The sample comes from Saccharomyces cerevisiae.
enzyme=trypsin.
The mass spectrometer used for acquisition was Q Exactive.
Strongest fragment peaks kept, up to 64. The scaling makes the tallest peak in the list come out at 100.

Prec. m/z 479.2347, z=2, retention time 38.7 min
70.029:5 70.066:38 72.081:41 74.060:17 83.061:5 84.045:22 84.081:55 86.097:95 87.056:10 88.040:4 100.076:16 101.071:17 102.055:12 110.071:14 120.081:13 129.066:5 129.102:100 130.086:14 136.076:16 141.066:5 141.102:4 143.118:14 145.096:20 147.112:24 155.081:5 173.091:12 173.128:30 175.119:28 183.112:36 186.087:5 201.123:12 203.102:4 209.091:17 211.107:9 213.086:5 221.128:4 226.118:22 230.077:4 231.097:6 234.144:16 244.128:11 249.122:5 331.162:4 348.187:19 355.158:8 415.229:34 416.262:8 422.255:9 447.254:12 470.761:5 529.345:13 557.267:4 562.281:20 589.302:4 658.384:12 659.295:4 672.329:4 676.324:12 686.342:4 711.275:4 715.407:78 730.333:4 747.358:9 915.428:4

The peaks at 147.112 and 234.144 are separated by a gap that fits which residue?
Between the peaks lies a gap of 87.032, matching serine (S), for which the residue mass is 87.032.

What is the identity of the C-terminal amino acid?
Lysine, symbol K.

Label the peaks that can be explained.
72.081  imm(V)
84.045  a1
84.081  imm(K-NH3)
87.056  imm(N)
88.040  imm(D)
101.071  imm(Q)
129.102  y1-H2O
130.086  y1-NH3
147.112  y1
183.112  a2
211.107  b2
234.144  y2
331.162  y3-NH3
348.187  y3
447.254  y4
562.281  y5
659.295  y6-NH3
676.324  y6
730.333  y7-NH3
747.358  y7

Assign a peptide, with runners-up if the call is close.
1. [Gln->pyro-Glu]-QVANDVNSK: high, 99%
Probably mixed in: DKGEILQR, 2+, precursor 479.77. Ions: y1 175.119, b2 244.128, y3 416.262, y4 529.345, y5 658.384, y6 715.407